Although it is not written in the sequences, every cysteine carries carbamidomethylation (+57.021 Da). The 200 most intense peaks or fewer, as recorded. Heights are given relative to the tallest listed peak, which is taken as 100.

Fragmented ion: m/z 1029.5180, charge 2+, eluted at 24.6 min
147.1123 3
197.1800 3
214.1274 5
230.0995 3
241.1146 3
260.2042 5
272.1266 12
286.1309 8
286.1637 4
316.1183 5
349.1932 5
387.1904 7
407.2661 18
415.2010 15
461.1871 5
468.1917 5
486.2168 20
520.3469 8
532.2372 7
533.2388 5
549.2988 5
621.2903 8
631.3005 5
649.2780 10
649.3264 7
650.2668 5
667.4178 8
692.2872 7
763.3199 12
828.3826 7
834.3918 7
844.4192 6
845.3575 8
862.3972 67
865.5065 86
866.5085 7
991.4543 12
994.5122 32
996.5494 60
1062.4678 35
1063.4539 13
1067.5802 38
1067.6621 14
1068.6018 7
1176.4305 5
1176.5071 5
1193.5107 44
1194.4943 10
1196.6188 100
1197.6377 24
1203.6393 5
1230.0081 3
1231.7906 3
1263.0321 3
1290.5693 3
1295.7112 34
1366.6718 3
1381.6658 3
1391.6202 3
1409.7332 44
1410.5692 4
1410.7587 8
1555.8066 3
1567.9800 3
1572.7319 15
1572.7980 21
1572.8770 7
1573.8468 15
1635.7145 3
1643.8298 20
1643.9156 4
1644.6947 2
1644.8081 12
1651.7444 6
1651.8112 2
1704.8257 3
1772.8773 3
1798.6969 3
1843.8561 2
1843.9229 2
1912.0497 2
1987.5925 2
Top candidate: DVAEAYNVEAMPTFLFIK
Assignment confidence: 99%
Modified residues: none
Molecular formula: C96H144N20O28S
Calculated monoisotopic mass: 2057.0180 Da
Mass error: +1.7 ppm
Share of listed intensity explained: 66%
Bond coverage: 15 of 17
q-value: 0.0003
Residues whose order the peaks leave open: D1-V2, F16-I17
Identified fragments: 147.1123 = y_1; 407.2661 = y_3; 486.2168 = b_5; 520.3469 = y_4; 649.2780 = b_6; 667.4178 = y_5; 763.3199 = b_7; 834.3918 = a_8; 845.3575 = b_8-17; 862.3972 = b_8; 865.5065 = y_7; 866.5085 = y_7+i; 991.4543 = b_9; 996.5494 = y_8; 1062.4678 = b_10; 1067.5802 = y_9; 1176.5071 = b_11-17; 1193.5107 = b_11; 1196.6188 = y_10; 1290.5693 = b_12; 1295.7112 = y_11; 1391.6202 = b_13; 1409.7332 = y_12; 1555.8066 = y_13-17; 1572.7980 = y_13; 1643.8298 = y_14; 1651.7444 = b_15; 1772.8773 = y_15; 1843.9229 = y_16

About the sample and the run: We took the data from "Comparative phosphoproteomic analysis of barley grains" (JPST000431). Recorded for this sample: organism: Hordeum vulgare; material: seed embryo; extract: phosphopeptide enrichment (HAMMOC). Digestion enzyme: trypsin. Measured on TripleTOF 5600.